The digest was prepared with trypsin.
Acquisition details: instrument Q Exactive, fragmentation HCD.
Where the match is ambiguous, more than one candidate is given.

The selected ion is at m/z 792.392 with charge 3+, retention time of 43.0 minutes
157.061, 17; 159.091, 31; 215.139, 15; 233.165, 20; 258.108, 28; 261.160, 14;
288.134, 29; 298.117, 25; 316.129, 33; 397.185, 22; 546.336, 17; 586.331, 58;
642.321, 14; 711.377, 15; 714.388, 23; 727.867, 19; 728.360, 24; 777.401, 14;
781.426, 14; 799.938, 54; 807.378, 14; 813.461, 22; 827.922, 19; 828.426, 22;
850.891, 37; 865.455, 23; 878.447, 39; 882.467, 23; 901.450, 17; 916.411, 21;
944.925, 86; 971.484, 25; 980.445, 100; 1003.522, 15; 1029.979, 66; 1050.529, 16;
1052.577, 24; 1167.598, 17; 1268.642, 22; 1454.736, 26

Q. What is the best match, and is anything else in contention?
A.
1) SSTGTWTTVWTDGLTSLDRYK [0.99]

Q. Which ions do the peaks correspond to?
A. 157.061 -> b2-18 | 159.091 -> imm(W) | 258.108 -> b3-18 | 727.867 -> y12(2+) | 777.401 -> y13(2+) | 781.426 -> y6 | 827.922 -> y14(2+) | 828.426 -> y14(2+) isotope | 865.455 -> y7-17 | 878.447 -> y15(2+) | 882.467 -> y7 | 971.484 -> y16(2+) | 1050.529 -> y18(2+) | 1052.577 -> y9 | 1167.598 -> y10 | 1268.642 -> y11 | 1454.736 -> y12

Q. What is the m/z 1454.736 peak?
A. The signal at m/z 1454.736 corresponds to y12, namely the last 12 residues (WTDGLTSLDRYK), charge 1+.

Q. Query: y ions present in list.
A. y6, y7, y9, y10, y11, y12, y13, y14, y15, y16 and y18.

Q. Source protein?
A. Ribulose bisphosphate carboxylase large chain (rbcL, Q3C1J4, Nicotiana sylvestris), residues 61 to 81 (shared; other genes: 1).